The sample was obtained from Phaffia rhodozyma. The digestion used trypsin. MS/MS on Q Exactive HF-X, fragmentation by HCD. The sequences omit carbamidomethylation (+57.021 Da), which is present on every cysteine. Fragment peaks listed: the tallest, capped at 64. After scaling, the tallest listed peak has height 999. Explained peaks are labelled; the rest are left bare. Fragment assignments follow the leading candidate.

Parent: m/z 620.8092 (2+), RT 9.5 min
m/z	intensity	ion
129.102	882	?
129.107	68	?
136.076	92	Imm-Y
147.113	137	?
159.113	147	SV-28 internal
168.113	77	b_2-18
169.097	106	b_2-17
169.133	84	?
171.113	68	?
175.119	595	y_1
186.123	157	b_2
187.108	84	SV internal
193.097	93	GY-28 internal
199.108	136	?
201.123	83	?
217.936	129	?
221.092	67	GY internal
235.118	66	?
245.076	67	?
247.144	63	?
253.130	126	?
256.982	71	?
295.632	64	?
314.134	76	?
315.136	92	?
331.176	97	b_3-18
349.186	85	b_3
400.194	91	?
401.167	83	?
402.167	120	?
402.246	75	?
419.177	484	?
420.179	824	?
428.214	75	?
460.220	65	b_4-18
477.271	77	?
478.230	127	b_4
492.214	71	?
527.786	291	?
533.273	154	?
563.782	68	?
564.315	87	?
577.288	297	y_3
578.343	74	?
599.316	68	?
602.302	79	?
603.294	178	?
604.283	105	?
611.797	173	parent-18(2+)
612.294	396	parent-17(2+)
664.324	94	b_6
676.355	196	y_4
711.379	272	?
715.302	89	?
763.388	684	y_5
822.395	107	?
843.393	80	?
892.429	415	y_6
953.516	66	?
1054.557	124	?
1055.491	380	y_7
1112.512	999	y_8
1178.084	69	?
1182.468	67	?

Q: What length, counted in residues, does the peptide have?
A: Residues: 9.

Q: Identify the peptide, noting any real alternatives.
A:
  KGYESVCK[GG]R: 0.99

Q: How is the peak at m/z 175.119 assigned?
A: The identity of the m/z 175.119 peak is y_1: the last residue (R), charge 1+.

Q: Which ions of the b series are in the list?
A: b2, b3, b4 and b6.

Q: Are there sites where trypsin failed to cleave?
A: Missed after K1; count 1.